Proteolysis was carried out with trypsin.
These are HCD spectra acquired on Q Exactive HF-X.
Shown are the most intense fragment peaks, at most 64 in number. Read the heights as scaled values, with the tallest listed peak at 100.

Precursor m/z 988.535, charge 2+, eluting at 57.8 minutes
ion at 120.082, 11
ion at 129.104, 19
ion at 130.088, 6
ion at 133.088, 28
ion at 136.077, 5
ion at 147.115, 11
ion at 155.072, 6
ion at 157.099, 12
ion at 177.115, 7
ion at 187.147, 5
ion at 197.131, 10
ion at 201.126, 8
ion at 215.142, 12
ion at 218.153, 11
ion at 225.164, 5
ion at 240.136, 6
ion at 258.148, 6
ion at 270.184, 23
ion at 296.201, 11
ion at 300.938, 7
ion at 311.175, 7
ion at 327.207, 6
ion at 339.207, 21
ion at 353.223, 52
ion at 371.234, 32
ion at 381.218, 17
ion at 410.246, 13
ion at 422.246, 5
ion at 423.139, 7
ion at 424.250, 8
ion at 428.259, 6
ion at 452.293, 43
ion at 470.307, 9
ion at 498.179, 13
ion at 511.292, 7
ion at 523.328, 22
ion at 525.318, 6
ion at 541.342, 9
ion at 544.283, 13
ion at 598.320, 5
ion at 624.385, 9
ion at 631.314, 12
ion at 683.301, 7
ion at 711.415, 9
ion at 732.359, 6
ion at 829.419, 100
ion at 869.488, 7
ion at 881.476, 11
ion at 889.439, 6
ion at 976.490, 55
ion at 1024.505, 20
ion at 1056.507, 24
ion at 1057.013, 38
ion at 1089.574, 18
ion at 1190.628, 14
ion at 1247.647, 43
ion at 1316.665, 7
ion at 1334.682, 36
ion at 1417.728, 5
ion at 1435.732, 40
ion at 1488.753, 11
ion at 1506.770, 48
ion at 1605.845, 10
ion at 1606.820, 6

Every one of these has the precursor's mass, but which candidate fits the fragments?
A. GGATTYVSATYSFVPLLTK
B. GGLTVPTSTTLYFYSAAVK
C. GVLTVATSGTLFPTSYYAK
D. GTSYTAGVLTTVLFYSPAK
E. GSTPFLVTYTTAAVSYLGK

Pick C, GVLTVATSGTLFPTSYYAK.

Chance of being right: 99%
Peak annotations: 120.082 [imm(F)], 129.104 [a2+], 130.088 [y1-NH3+], 136.077 [imm(Y)], 147.115 [y1+], 157.099 [b2+], 187.147 [internal LT-CO], 197.131 [internal LT-H2O], 201.126 [y2-NH3+], 215.142 [internal LT], 218.153 [y2+], 270.184 [b3+], 353.223 [b4-H2O+], 371.234 [b4+], 381.218 [y3+], 452.293 [b5-H2O+], 470.307 [b5+], 523.328 [b6-H2O+], 541.342 [b6+], 544.283 [y4+], 624.385 [b7-H2O+], 631.314 [y5+], 711.415 [b8-H2O+], 732.359 [y6+], 829.419 [y7+], 869.488 [b10-H2O+], 976.490 [y8+], 1089.574 [y9+], 1190.628 [y10+], 1247.647 [y11+], 1316.665 [y12-H2O+], 1334.682 [y12+], 1417.728 [y13-H2O+], 1435.732 [y13+], 1488.753 [y14-H2O+], 1506.770 [y14+], 1605.845 [y15+]